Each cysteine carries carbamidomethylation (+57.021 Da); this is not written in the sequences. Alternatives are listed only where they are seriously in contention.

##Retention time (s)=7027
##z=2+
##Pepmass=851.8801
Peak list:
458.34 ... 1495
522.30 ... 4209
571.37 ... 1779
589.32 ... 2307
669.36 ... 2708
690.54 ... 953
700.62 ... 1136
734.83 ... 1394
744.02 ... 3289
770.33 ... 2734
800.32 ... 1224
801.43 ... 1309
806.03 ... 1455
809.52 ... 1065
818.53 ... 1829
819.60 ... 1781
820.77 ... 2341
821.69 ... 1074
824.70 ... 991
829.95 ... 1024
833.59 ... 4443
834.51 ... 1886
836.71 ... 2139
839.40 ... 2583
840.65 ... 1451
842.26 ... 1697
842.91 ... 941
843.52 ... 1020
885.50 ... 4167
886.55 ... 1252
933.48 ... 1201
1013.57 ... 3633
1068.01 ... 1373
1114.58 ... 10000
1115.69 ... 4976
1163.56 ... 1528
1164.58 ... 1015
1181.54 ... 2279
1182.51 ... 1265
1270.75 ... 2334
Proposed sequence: DTSEGVTQDTFSLM[Oxidation]R
Posterior probability: 99%
Chemical formula: C69H111N19O29S; Mass error: -3.5 ppm; Cleavages seen: 9 of 14; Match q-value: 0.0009; Measured neutral mass: 1701.746 Da
Ion assignments: 522.30 = y4 | 571.37 = b6-H2O | 589.32 = b6 | 669.36 = y5 | 700.62 = y12++ | 744.02 = y13++ | 770.33 = y6 | 800.32 = b8-H2O | 801.43 = b8-NH3 | 818.53 = b8 | 842.91 = p-H2O++ | 885.50 = y7 | 886.55 = y7 13C | 933.48 = b9 | 1013.57 = y8 | 1114.58 = y9 | 1115.69 = y9 13C | 1163.56 = b11-H2O | 1164.58 = b11-H2O 13C | 1181.54 = b11 | 1182.51 = b11 13C | 1270.75 = y11

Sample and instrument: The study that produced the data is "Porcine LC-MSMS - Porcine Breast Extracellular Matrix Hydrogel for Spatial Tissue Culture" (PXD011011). Biological source: Sus scrofa domesticus. Conditions of this sample: material: decellularized breast fatty tissue extracellular matrix. Digestion enzyme: trypsin. Data acquired on LTQ Orbitrap Elite. Low-resolution MS/MS; allow 0.5 m/z on fragment masses.